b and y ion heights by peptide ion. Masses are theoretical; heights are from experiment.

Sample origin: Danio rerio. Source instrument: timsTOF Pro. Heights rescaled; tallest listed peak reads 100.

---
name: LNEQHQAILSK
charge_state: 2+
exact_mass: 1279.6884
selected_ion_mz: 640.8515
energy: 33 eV
data:
  228.1343: 32  # b(2)
  234.1448: 14  # y(2)
  347.2289: 100  # y(3)
  357.1768: 23  # b(3)
  460.3130: 31  # y(4)
  485.2354: 17  # b(4)
  531.3501: 70  # y(5)
  622.2944: 21  # b(5)
  659.4086: 24  # y(6)
  750.3529: 15  # b(6)
  796.4676: 32  # y(7)
  821.3900: 51  # b(7)
  924.5261: 35  # y(8)
  934.4741: 6  # b(8)
  1047.5582: 24  # b(9)
  1053.5687: 16  # y(9)
  1134.5902: 14  # b(10)
  1167.6117: 6  # y(10)

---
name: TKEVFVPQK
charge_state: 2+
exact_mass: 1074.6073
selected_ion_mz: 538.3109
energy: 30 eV
data:
  275.1714: 52  # y(2)
  359.1925: 19  # b(3)
  372.2242: 97  # y(3)
  458.2609: 43  # b(4)
  471.2926: 86  # y(4)
  605.3293: 50  # b(5)
  618.3610: 81  # y(5)
  704.3978: 50  # b(6)
  717.4294: 45  # y(6)
  846.4720: 100  # y(7)
  929.5091: 10  # b(8)

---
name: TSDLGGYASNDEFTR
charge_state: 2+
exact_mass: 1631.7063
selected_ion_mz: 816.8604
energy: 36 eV
data:
  276.1666: 44  # y(2)
  304.1139: 30  # b(3)
  417.1980: 100  # b(4)
  423.2350: 76  # y(3)
  474.2195: 70  # b(5)
  531.2409: 37  # b(6)
  552.2776: 48  # y(4)
  667.3046: 82  # y(5)
  694.3043: 45  # b(7)
  765.3414: 37  # b(8)
  781.3475: 53  # y(6)
  852.3734: 27  # b(9)
  868.3795: 77  # y(7)
  939.4166: 25  # y(8)
  1102.4800: 61  # y(9)
  1159.5015: 48  # y(10)
  1216.5229: 13  # y(11)
  1329.6069: 28  # y(12)

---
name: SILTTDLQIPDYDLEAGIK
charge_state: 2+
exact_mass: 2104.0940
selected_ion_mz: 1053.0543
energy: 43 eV
data:
  314.2074: 87  # b(3)
  317.2183: 39  # y(3)
  388.2554: 26  # y(4)
  415.2551: 100  # b(4)
  516.3028: 48  # b(5)
  517.2980: 19  # y(5)
  631.3297: 98  # b(6)
  744.4138: 19  # b(7)
  745.4091: 67  # y(7)
  872.4724: 41  # b(8)
  985.5565: 44  # b(9)
  1120.5521: 94  # y(10)

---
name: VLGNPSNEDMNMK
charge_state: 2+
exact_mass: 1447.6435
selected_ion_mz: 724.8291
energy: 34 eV
data:
  270.1812: 84  # b(3)
  278.1533: 71  # y(2)
  384.2242: 63  # b(4)
  392.1962: 47  # y(3)
  481.2769: 51  # b(5)
  523.2367: 100  # y(4)
  638.2637: 41  # y(5)
  811.3945: 37  # b(8)
  881.3492: 20  # y(7)
  968.3812: 78  # y(8)
  1065.4340: 41  # y(9)
  1236.4983: 65  # y(11)

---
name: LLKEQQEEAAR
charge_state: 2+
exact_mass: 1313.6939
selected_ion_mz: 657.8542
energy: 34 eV
data:
  227.1754: 41  # b(2)
  317.1932: 49  # y(3)
  355.2704: 20  # b(3)
  446.2358: 34  # y(4)
  484.3130: 100  # b(4)
  575.2784: 70  # y(5)
  612.3715: 40  # b(5)
  703.3369: 33  # y(6)
  740.4301: 9  # b(6)
  831.3955: 93  # y(7)
  869.4727: 10  # b(7)
  960.4381: 68  # y(8)
  998.5153: 47  # b(8)
  1088.5331: 34  # y(9)
  1140.5895: 20  # b(10)

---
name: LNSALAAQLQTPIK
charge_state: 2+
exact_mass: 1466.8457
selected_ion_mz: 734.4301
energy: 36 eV
data:
  228.1343: 15  # b(2)
  260.1969: 3  # y(2)
  315.1663: 34  # b(3)
  357.2496: 44  # y(3)
  386.2034: 36  # b(4)
  458.2973: 20  # y(4)
  499.2875: 16  # b(5)
  570.3246: 14  # b(6)
  586.3559: 20  # y(5)
  641.3617: 4  # b(7)
  699.4399: 28  # y(6)
  769.4203: 5  # b(8)
  827.4985: 42  # y(7)
  882.5043: 4  # b(9)
  898.5356: 78  # y(8)
  969.5728: 100  # y(9)
  1010.5629: 1  # b(10)
  1082.6569: 3  # y(10)
  1111.6106: 3  # b(11)
  1153.6940: 5  # y(11)
  1208.6633: 1  # b(12)
  1240.7260: 11  # y(12)
  1321.7474: 2  # b(13)
  1354.7689: 1  # y(13)

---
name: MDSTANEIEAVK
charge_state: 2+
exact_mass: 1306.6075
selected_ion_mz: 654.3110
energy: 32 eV
data:
  246.1812: 34  # y(2)
  247.0747: 22  # b(2)
  317.2183: 22  # y(3)
  334.1067: 58  # b(3)
  435.1544: 22  # b(4)
  446.2609: 71  # y(4)
  506.1915: 32  # b(5)
  559.3450: 90  # y(5)
  620.2344: 21  # b(6)
  688.3876: 46  # y(6)
  749.2770: 8  # b(7)
  802.4305: 100  # y(7)
  873.4677: 98  # y(8)
  974.5153: 62  # y(9)
  991.4037: 9  # b(9)
  1061.5474: 38  # y(10)
  1062.4408: 29  # b(10)
  1176.5742: 22  # y(11)

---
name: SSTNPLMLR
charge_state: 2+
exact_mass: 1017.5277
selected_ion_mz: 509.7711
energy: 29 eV
data:
  288.2030: 26  # y(2)
  390.1619: 36  # b(4)
  419.2435: 44  # y(3)
  532.3276: 16  # y(4)
  629.3803: 100  # y(5)
  743.4233: 28  # y(6)
  844.4709: 36  # y(7)